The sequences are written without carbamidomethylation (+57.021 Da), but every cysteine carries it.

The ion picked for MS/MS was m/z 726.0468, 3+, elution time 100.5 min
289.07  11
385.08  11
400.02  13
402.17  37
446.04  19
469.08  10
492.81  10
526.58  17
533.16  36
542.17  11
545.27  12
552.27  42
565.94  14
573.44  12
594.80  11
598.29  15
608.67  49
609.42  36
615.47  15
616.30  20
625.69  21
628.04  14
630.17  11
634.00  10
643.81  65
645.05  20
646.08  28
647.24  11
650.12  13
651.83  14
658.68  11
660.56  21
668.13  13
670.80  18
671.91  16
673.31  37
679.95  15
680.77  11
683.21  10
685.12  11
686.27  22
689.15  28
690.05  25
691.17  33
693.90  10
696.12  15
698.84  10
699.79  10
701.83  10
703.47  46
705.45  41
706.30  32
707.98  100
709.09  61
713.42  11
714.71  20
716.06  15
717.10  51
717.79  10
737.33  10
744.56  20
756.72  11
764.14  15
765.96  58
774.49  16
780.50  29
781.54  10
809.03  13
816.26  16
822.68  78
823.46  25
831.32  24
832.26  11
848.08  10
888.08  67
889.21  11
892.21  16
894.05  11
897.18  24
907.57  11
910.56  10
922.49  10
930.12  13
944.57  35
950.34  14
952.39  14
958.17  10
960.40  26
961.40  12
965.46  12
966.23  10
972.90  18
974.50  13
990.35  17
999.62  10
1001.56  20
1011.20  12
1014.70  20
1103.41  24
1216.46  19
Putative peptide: SALM(ox)GGCLLALIEGAGLMLNR - 99%
Mods: oxidation on M4
Molecular formula: C92H162N26O28S3
Error: -1.3 ppm
Share of listed intensity explained: 33%
Stretches of unproven order: S1-A10, L17-M18
Fragment matches:
y2: 289.07
y3: 402.17
y4 or b6: 533.16
b11^2: 552.27
b12^2: 608.67
b13^2: 673.31
y6-NH3 or y13^2: 686.27
b14^2: 701.83
y6: 703.47
b15^2: 737.33
b16^2: 765.96
y7: 774.49
y15^2 or b17^2: 822.68
y8: 831.32
y8 isotope: 832.26
b18^2: 888.08
b19^2: 944.57
y9: 960.40
y9 isotope: 961.40
b10: 990.35
b20^2: 1001.56
b11: 1103.41
b12: 1216.46

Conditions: The peptides come from proteins digested with trypsin. Spectra were acquired by CID fragmentation. MS2 resolution: low (0.5 m/z tolerance).